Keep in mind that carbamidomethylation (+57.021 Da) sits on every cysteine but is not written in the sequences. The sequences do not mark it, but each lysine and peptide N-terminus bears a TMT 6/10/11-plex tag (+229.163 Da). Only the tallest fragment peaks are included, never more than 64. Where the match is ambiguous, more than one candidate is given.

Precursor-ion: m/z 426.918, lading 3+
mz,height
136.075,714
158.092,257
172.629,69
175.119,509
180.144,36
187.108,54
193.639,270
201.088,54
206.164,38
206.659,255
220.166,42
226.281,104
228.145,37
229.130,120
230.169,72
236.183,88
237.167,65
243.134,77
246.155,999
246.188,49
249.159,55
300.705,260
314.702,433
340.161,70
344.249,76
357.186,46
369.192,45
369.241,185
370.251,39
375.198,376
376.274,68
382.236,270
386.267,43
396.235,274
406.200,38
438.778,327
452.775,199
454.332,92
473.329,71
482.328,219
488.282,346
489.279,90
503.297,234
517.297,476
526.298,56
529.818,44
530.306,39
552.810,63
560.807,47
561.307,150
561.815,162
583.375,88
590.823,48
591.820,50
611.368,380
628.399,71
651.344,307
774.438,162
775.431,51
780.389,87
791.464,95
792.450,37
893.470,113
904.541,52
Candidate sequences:
  RIEYIEAR - firm, 99%
Mods: only the fixed ones
Formula: C54[13C]4H96N15[15N]O16
Intensity explained: 67%
From protein: Protein BRICK1 (BRK1, Q8WUW1)
Location: 60-67
Protein's organism: Homo sapiens
Neutral mass: 1277.732 Da
What each peak is:
175.119: y1
246.155: y2
375.198: y3
488.282: y4
651.344: y5
780.389: y6
893.470: y7
386.267: b1
193.639: b1^2
628.399: b3
314.702: b3^2
791.464: b4
396.235: b4^2
904.541: b5
452.775: b5^2
517.297: b6^2
552.810: b7^2
158.092: y1-NH3
228.145: y2-H2O
229.130: y2-NH3
357.186: y3-H2O
482.328: b2-NH3
611.368: b3-NH3
774.438: b4-NH3
201.088: int EA
243.134: int IE
406.200: int IEY
136.075: immonium Y
230.169: cleaved tag

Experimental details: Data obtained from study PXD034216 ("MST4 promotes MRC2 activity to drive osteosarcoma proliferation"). Sample origin: Homo sapiens. Conditions of this sample: strain: SaOS-2; material: osteosarcoma cells; tmt mix: MST4 overexpression and empty vector control, three replicates each. Digestion protease: trypsin. The spectra come from Orbitrap Fusion, and fragmentation was by HCD.